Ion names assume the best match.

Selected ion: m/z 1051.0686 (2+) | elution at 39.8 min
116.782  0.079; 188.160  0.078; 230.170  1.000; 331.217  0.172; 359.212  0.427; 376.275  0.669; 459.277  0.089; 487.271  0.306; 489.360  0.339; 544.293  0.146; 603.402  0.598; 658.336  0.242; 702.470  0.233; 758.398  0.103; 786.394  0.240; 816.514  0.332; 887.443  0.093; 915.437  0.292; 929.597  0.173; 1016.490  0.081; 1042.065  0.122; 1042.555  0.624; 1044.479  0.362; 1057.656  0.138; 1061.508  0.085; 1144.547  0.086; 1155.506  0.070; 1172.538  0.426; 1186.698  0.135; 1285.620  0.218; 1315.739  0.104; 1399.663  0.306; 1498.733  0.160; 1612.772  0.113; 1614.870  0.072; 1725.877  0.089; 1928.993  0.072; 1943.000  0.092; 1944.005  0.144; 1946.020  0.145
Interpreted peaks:
  230.17 intact tag
  331.22 a1
  359.21 b1
  376.28 y1
  459.28 a2
  487.27 b2
  489.36 y2
  544.29 b3
  603.40 y3
  658.34 b4
  702.47 y4
  758.40 a5
  786.39 b5
  816.51 y5
  887.44 a6
  915.44 b6
  929.60 y6
  1016.49 a7
  1042.07 precursor-18(2+)
  1042.56 precursor-17(2+)
  1044.48 b7
  1057.66 y7
  1144.55 a8
  1155.51 b8-17
  1172.54 b8
  1186.70 y8
  1285.62 b9
  1315.74 y9
  1399.66 b10
  1498.73 b11
  1612.77 b12
  1614.87 y12
Suggested sequence: [+229.1629]-EQGNQEEQLNVNLK[+229.1629] (99%)
PTMs: a TMT 6/10/11-plex tag on the N-terminus and a TMT 6/10/11-plex tag on K14
Formula: C83[13C]8H151N23[15N]2O31
Calculated monoisotopic mass: 2100.1217 Da
Mass error: +0.5 ppm
Bond coverage: 13 of 13
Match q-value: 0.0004
Source protein: Basal cell adhesion molecule (Bcam, Q9ESS6)
Residues: 300-313
Order not shown by the fragments: none

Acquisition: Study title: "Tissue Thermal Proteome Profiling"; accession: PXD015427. Sample organism: Rattus norvegicus. The sample was digested using trypsin. Spectra from Q Exactive, fragmentation method HCD.